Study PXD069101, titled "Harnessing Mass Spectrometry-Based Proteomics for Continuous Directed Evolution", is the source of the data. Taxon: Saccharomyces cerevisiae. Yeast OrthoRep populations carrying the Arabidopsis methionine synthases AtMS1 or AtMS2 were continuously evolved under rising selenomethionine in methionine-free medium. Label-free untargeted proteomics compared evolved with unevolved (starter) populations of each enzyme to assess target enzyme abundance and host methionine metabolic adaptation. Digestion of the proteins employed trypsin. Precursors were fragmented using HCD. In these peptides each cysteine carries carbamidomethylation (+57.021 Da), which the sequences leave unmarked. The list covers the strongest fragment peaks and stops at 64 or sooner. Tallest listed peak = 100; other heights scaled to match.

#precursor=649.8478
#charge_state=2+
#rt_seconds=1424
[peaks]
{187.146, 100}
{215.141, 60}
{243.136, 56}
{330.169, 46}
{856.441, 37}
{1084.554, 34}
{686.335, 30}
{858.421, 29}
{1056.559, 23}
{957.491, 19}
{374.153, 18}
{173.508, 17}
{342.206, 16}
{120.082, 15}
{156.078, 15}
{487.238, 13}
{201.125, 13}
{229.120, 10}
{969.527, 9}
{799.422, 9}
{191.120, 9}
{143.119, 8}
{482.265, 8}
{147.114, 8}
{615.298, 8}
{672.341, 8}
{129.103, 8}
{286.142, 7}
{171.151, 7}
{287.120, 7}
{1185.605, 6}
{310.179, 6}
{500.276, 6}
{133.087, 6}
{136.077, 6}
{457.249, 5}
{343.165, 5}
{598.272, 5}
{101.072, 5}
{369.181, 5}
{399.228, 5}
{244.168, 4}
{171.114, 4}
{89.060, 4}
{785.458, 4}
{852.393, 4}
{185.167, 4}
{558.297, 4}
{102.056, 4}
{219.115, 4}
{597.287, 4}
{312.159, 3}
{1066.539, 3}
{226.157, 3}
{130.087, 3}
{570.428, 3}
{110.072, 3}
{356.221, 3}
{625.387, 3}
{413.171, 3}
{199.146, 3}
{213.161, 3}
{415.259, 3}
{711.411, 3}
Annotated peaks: 147.114 y1, 310.179 y2, 457.249 y3, 558.297 y4, 672.341 y5, 858.421 y6, 957.491 y7, 1056.559 y8, 1185.605 y9, 243.136 b2, 342.206 b3, 129.103 y1-H2O, 130.087 y1-NH3, 215.141 a2, 102.056 imm(E), 120.082 imm(F), 136.077 imm(Y)
Putative peptide: IEVVWNTFYK
Match probability: 0.99
Other possibilities: nothing close
Molecular formula: C64H91N13O16
Calculated mass: 1297.6707 Da
Share of listed intensity explained: 35%
Protein match: Trans-aconitate 3-methyltransferase (TMT1, P32643)
Residues: 285-294
Order not shown by the fragments: none